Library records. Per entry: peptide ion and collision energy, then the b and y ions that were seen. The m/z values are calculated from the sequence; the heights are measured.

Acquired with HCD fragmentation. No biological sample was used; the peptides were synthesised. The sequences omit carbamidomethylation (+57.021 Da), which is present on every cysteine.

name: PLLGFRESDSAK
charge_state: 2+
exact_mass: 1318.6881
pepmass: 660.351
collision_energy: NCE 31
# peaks
147.113 (71%) <y1>
211.144 (89%) <b2>
218.150 (18%) <y2>
305.182 (76%) <y3>
324.228 (12%) <b3>
381.250 (4%) <b4>
420.209 (5%) <y4>
498.741 (4%) <y9++>
507.241 (8%) <y5>
508.264 (9%) <b9++>
551.780 (20%) <b10++>
555.283 (40%) <y10++>
587.299 (8%) <b11++>
611.825 (32%) <y11++>
636.284 (5%) <y6>
684.419 (7%) <b6>
792.385 (6%) <y7>
813.462 (6%) <b7>
900.494 (5%) <b8>
939.453 (9%) <y8>
996.474 (72%) <y9>
1015.521 (100%) <b9>
1102.553 (27%) <b10>
1109.559 (97%) <y10>
1173.590 (59%) <b11>
1222.643 (30%) <y11>

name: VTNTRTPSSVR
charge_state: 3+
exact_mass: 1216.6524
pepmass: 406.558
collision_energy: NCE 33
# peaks
175.119 (21%) <y1>
201.123 (4%) <b2>
273.156 (2%) <y5++>
274.187 (2%) <y2>
401.730 (3%) <y7++>
448.251 (5%) <y4>
452.254 (8%) <y8++>
509.275 (66%) <y9++>
545.304 (16%) <y5>
559.799 (100%) <y10++>
646.352 (10%) <y6>
944.480 (2%) <b9>

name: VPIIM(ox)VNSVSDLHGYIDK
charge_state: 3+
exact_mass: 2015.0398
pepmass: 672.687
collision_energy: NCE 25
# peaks
147.113 (35%) <y1>
197.128 (65%) <b2>
262.140 (12%) <y2>
310.213 (35%) <b3>
366.687 (27%) <y6++>
423.229 (38%) <y7++>
423.297 (12%) <b4>
524.259 (12%) <y9++>
570.332 (12%) <b5>
595.309 (46%) <y5>
674.331 (12%) <y12++>
711.376 (8%) <b13++>
723.865 (35%) <y13++>
732.367 (38%) <y6>
797.383 (85%) <y14++>
821.419 (8%) <b15++>
845.452 (12%) <y7>
853.925 (100%) <y15++>
870.475 (8%) <b8>
877.961 (23%) <b16++>
910.467 (62%) <y16++>
935.474 (35%) <b17++>
958.993 (12%) <y17++>
960.479 (23%) <y8>
1047.510 (62%) <y9>
1171.603 (12%) <b11>
1233.611 (8%) <y11>
1446.722 (8%) <y13>

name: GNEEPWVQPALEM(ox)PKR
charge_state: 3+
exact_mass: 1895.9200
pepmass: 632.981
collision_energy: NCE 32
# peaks
172.072 (48%) <b2>
175.119 (17%) <y1>
301.114 (34%) <b3>
395.218 (2%) <y6++>
400.267 (7%) <y3>
430.157 (7%) <b4>
430.737 (2%) <y7++>
479.263 (37%) <y8++>
543.292 (4%) <y9++>
547.302 (11%) <y4>
592.826 (7%) <y10++>
676.345 (11%) <y5>
685.866 (9%) <y11++>
713.289 (2%) <b6>
734.392 (62%) <y12++>
789.429 (8%) <y6>
798.914 (2%) <y13++>
860.466 (6%) <y7>
863.435 (2%) <y14++>
957.519 (100%) <y8>
1085.577 (30%) <y9>
1184.646 (20%) <y10>
1370.725 (2%) <y11>

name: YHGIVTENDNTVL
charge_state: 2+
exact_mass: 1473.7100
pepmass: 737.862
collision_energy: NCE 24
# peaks
132.102 (3%) <y1>
231.170 (24%) <y2>
301.130 (11%) <b2>
332.218 (2%) <y3>
358.151 (2%) <b3>
471.235 (8%) <b4>
515.235 (5%) <b9++>
570.303 (22%) <b5>
572.257 (9%) <b10++>
622.781 (100%) <b11++>
671.351 (6%) <b6>
672.315 (22%) <b12++>
800.394 (7%) <b7>
905.421 (2%) <y8>
914.437 (6%) <b8>
1029.464 (10%) <b9>
1143.506 (11%) <b10>
1244.554 (37%) <b11>
1343.623 (3%) <b12>

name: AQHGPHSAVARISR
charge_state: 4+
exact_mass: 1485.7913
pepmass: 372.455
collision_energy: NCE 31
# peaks
175.119 (11%) <y1>
200.103 (8%) <b2>
262.151 (5%) <y2>
301.690 (2%) <y5++>
314.651 (6%) <b6++>
332.861 (15%) <y9+++>
337.162 (3%) <b3>
351.224 (7%) <y6++>
365.212 (6%) <y10+++>
375.235 (6%) <y3>
384.220 (23%) <y11+++>
386.743 (19%) <y7++>
393.686 (1%) <b8++>
394.183 (2%) <b4>
429.906 (60%) <y12+++>
430.259 (100%) <y8++>
498.789 (28%) <y9++>
547.315 (42%) <y10++>
575.826 (63%) <y11++>
602.373 (1%) <y5>
859.511 (2%) <y8>

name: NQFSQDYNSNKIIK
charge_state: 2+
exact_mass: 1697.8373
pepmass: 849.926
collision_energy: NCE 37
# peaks
147.113 (25%) <y1>
243.109 (100%) <b2>
260.197 (21%) <y2>
373.281 (10%) <y3>
390.177 (34%) <b3>
477.209 (3%) <b4>
501.376 (11%) <y4>
615.419 (7%) <y5>
702.451 (9%) <y6>
816.494 (9%) <y7>
979.557 (12%) <y8>
1094.584 (15%) <y9>
1222.643 (3%) <y10>
1309.675 (15%) <y11>
1456.743 (11%) <y12>

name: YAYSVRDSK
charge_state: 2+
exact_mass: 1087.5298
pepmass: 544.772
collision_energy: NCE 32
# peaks
147.113 (7%) <y1>
234.145 (53%) <y2>
235.108 (53%) <b2>
346.190 (1%) <y6++>
349.172 (2%) <y3>
398.171 (3%) <b3>
427.722 (38%) <y7++>
463.241 (23%) <y8++>
505.273 (7%) <y4>
604.341 (11%) <y5>
691.373 (55%) <y6>
740.373 (2%) <b6>
854.437 (100%) <y7>
855.400 (64%) <b7>
925.474 (36%) <y8>
942.432 (3%) <b8>

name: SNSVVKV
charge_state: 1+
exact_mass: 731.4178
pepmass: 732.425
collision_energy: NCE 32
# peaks
202.082 (41%) <b2>
246.181 (100%) <y2>
289.114 (93%) <b3>
345.250 (55%) <y3>
388.183 (98%) <b4>
444.318 (7%) <y4>
487.251 (31%) <b5>
531.350 (12%) <y5>
615.346 (3%) <b6>